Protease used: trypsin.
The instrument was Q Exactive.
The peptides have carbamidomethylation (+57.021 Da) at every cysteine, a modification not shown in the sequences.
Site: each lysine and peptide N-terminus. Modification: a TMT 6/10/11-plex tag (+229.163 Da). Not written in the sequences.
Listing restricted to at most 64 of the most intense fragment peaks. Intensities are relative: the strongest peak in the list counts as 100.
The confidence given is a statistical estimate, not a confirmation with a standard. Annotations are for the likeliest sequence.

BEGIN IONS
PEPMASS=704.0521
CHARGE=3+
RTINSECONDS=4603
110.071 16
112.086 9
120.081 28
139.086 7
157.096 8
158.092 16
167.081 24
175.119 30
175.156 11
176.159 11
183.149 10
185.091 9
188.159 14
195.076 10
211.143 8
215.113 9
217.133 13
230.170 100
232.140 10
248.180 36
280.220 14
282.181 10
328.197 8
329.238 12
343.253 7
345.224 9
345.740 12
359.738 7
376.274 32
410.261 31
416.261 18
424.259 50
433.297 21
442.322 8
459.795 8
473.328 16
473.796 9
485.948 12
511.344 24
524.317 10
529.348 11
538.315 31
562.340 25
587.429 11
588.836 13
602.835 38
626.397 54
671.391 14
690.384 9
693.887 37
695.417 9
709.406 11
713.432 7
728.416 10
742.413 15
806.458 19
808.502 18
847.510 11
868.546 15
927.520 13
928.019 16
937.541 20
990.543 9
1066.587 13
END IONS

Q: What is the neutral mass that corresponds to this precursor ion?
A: 2109.134 Da; that is (m/z − 1.00728) times 3.

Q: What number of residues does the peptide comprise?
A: 14 residues in total.

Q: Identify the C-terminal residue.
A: It is arginine (R).

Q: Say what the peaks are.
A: imm(R-NH3) at 112.086, y1-NH3 at 158.092, y1 at 175.119, y2-NH3 at 215.113, tag ion at 230.170, y2 at 232.140, internal-PLA at 282.181, y3-NH3 at 328.197, y3 at 345.224, b2^2 at 359.738, y4 at 416.261, b3^2 at 424.259, b4^2 at 473.796, y5 at 529.348, b5^2 at 538.315, b1 at 587.429, b6^2 at 602.835, y6 at 626.397, prec-H3PO4^3 at 671.391, b8-H3PO4^2 at 693.887, y7-H3PO4 at 695.417, b9-H3PO4^2 at 742.413, y8-H3PO4 at 808.502, b3 at 847.510, y9-H3PO4 at 937.541, y10-H3PO4 at 1066.587

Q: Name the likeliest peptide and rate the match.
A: KMEVEELS[+79.9663]PLALGR
Est. probability: 99%

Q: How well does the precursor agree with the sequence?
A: The mass error is +1.6 ppm, as the calculated m/z is 704.0510.